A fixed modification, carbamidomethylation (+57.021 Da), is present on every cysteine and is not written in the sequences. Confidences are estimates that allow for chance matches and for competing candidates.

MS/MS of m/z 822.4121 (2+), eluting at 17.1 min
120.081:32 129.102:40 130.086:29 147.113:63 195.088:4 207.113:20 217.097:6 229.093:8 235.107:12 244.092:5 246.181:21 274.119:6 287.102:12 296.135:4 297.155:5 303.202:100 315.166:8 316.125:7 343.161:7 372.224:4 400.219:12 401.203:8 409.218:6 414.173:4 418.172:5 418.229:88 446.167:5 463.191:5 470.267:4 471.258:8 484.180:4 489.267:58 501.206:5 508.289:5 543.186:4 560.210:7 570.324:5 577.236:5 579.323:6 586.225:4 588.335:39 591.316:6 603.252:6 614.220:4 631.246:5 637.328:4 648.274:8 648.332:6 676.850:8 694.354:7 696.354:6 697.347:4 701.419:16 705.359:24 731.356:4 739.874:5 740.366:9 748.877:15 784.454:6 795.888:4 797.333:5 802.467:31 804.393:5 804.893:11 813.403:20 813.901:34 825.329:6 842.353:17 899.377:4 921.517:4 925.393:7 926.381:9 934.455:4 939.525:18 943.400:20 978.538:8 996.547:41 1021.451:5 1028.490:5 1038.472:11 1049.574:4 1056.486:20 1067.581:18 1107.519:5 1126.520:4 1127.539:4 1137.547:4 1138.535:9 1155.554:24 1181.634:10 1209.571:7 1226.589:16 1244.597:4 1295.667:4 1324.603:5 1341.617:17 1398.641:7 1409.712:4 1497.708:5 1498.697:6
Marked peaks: 147.113 y1 +K | 246.181 y2 +V | 303.202 y3 +G | 418.229 y4 +N(deam) | 489.267 y5 +A | 588.335 y6 +V | 701.419 y7 +I | 802.467 y8 +T | 939.525 y9 +H | 470.267 y9²⁺ | 996.547 y10 +G | 1067.581 y11 +A | 1181.634 y12 +N | 591.316 y12²⁺ | 1295.667 y13 +N | 648.332 y13²⁺ | 676.850 y14²⁺ +G | 1409.712 y15 +G | 705.359 y15²⁺ | 748.877 y16²⁺ +S | 235.107 b2 +FS | 463.191 b5 +GGN | 577.236 b6 +N | 648.274 b7 +A | 842.353 b9 +GH | 943.400 b10 +T | 1056.486 b11 +I | 1155.554 b12 +V | 1226.589 b13 +A | 1341.617 b14 +N(deam) | 1398.641 b15 +G | 1497.708 b16 +V | 129.102 y1-H2O | 130.086 y1-NH3 | 400.219 y4-H2O | 401.203 y4-NH3 | 784.454 y8-H2O | 921.517 y9-H2O | 978.538 y10-H2O | 1049.574 y11-H2O | 696.354 y15-H2O²⁺ | 739.874 y16-H2O²⁺ | 217.097 b2-H2O | 274.119 b3-H2O | 446.167 b5-NH3 | 560.210 b6-NH3 | 631.246 b7-NH3 | 825.329 b9-NH3 | 925.393 b10-H2O | 926.381 b10-NH3 | 1038.472 b11-H2O | 1137.547 b12-H2O | 1138.535 b12-NH3 | 1209.571 b13-NH3 | 207.113 a2 | 1028.490 a11 | 813.403 p-H2O²⁺ | 813.901 p-NH3²⁺ | 195.088 internal-GH | 229.093 internal-NN | 244.092 internal-AN(deam)G | 296.135 internal-GHT | 316.125 internal-SGGN | 343.161 internal-VAN(deam)G | 409.218 internal-GHTI | 120.081 imm(F)
Possible sequences:
* FSGGNNAGHTIVAN(deam)GVK, probability 99%
Modified residues: deamidation on N14 | Theoretical neutral mass: 1642.8063 Da | Precursor mass error: +2.0 ppm | Matched intensity: 86% | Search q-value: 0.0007 | From protein: Adenylosuccinate synthetase (purA, A3DK09) | Location: 33-49 | Taxon: Acetivibrio thermocellus | Observed mass: 1642.810 Da | Residues whose order the peaks leave open: none

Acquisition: enzyme=trypsin. Setup: Q Exactive, HCD.